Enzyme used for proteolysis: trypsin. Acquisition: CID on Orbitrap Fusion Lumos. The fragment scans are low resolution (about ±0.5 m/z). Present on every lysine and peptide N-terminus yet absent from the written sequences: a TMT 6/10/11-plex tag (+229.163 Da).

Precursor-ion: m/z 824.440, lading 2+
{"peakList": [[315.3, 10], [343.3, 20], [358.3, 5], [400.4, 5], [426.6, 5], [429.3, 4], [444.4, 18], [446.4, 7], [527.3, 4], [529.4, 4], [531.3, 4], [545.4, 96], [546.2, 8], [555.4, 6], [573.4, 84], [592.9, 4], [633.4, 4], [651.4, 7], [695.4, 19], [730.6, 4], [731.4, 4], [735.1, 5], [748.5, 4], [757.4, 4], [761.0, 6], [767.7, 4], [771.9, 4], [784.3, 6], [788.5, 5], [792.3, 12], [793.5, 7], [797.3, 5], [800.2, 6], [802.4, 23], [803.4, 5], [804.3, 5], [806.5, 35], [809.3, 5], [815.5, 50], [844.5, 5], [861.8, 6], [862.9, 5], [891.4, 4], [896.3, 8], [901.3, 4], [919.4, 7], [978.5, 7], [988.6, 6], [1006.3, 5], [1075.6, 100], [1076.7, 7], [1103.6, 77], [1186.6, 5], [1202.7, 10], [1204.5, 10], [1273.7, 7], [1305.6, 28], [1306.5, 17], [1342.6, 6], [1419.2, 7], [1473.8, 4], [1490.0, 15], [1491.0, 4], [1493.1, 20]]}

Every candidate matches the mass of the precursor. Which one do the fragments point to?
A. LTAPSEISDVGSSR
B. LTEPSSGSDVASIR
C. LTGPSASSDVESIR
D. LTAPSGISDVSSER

(B)

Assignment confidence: confident
Assigned peaks: 446.4 is y4; 978.5 is y10; 1075.6 is y11; 1204.5 is y12; 1305.6 is y13; 343.3 is b1; 444.4 is b2; 573.4 is b3; 757.4 is b5; 844.5 is b6; 988.6 is b8; 1103.6 is b9; 1202.7 is b10; 1273.7 is b11; 1473.8 is b13; 358.3 is y3-17; 429.3 is y4-17; 527.3 is y5-18; 1186.6 is y12-18; 555.4 is b3-18; 1342.6 is b12-18; 315.3 is a1; 545.4 is y5 or a3; 815.5 is parent-18(2+); 1076.7 is y11 isotope; 1306.5 is y13 isotope